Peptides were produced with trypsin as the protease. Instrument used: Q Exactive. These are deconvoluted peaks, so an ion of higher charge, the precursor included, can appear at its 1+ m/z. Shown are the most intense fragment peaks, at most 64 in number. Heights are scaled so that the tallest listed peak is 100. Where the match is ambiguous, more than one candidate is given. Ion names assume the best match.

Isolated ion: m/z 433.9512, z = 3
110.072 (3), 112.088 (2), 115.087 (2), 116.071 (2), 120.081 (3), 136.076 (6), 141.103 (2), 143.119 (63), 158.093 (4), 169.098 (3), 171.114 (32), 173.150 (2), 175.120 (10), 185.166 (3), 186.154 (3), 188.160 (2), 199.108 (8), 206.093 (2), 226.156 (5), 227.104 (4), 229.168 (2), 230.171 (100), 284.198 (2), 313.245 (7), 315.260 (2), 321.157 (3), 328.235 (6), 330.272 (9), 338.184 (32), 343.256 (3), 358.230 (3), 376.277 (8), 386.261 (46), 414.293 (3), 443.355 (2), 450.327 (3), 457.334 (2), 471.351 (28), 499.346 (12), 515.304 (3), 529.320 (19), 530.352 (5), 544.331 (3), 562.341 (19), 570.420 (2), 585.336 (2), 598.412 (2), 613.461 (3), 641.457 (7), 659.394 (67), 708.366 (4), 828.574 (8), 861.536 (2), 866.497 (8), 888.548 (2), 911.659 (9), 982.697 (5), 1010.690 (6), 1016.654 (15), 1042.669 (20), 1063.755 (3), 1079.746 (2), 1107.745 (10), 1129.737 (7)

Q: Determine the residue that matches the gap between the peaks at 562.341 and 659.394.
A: The spacing of 97.053 matches proline (P), whose residue mass is 97.053.

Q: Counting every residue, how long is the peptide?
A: 8 residues long.

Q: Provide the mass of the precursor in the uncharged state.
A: By the relation M = (m/z − 1.00728) × 3, M is 1298.832 Da.

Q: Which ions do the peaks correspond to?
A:
mz,ion
376.277,y_1
562.341,y_3
659.394,y_4
1016.654,y_5
1129.737,y_6
171.114,b_2
284.198,b_3
641.457,b_4
544.331,y_3-H2O
143.119,a_2
613.461,a_4
570.420,int VLK[+229.1629]
230.171,whole tag

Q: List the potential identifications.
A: AVLK[+229.1629]PEGK[+229.1629]
Conf.: 0.95
Runners-up: none